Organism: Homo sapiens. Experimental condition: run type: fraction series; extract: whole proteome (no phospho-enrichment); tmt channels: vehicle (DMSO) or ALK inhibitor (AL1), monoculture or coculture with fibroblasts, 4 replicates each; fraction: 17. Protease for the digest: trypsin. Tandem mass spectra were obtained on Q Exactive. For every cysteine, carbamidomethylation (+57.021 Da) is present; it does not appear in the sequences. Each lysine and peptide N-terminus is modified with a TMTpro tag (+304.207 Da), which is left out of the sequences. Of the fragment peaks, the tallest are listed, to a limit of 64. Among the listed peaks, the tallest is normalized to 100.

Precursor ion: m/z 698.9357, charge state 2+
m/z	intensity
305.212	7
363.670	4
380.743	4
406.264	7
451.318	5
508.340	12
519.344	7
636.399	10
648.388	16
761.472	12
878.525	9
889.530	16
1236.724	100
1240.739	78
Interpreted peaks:
y1 +K	451.318
y2 +G	508.340
y3 +Q	636.399
y5 +EI	878.525
b1 +T	406.264
b2 +L	519.344
b3 +E	648.388
b4 +I	761.472
b5 +Q	889.530
cleaved tag	305.212
ID: TLEIQGK (high)
Chemical formula: C50[13C]14H111N11[15N]4O18; Calculated monoisotopic mass: 1395.8583 Da; Precursor error: -1.0 ppm; Explained intensity: 35%; Protein match: Ras-related protein Rab-43 (RAB43, Q86YS6); Residues: 59-65; Protein's organism: Homo sapiens; Observed mass: 1395.857 Da